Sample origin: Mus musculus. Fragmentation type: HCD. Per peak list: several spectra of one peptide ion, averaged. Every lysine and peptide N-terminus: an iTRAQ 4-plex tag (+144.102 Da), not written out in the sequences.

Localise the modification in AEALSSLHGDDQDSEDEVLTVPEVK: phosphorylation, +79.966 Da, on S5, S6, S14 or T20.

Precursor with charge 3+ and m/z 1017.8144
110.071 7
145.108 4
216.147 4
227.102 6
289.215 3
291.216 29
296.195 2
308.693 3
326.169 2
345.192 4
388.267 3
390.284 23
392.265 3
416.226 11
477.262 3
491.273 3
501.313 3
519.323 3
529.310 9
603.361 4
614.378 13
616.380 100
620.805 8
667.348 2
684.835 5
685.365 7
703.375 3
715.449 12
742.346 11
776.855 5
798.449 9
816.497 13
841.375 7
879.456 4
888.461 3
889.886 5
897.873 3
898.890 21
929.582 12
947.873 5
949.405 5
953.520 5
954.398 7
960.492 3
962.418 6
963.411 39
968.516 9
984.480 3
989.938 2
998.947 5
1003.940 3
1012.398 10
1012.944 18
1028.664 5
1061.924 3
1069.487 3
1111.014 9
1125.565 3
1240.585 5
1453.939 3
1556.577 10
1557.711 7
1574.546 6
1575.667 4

What is seen for y6 at 816.497, y7 at 929.582 and b17^2 at 1012.398 fits S14 and does not fit T20. Fits S14, not S6: b11^2 at 620.805, b12^2 at 684.835 and b13^2 at 742.346. Judged by b11^2 at 620.805, b12^2 at 684.835 and b13^2 at 742.346, the fit is to S14 and not to S5. The site turns out to be S14: AEALSSLHGDDQDS[+79.9663]EDEVLTVPEVK.

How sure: 0.99
Marked peaks:
110.07  imm(H)
145.11  intact tag
216.15  b1
227.10  PE internal
291.22  y1
308.69  y4^2
326.17  VPE internal
345.19  b2
390.28  y2
416.23  b3
477.26  b8^2
501.31  y3-18
519.32  y3
529.31  b4
616.38  y4
620.81  b11^2
684.84  b12^2
685.37  b6-18
703.38  b6
715.45  y5
742.35  b13^2
776.86  b14-98^2
798.45  b7-18
816.50  y6
841.38  b15-98^2
898.89  b16-98^2
929.58  y7
947.87  b16^2
953.52  b8
963.41  b17-98^2
1012.40  b17^2
1012.94  b18-98^2
1061.92  b18^2
1069.49  b19-98^2
1125.57  b10
1240.59  b11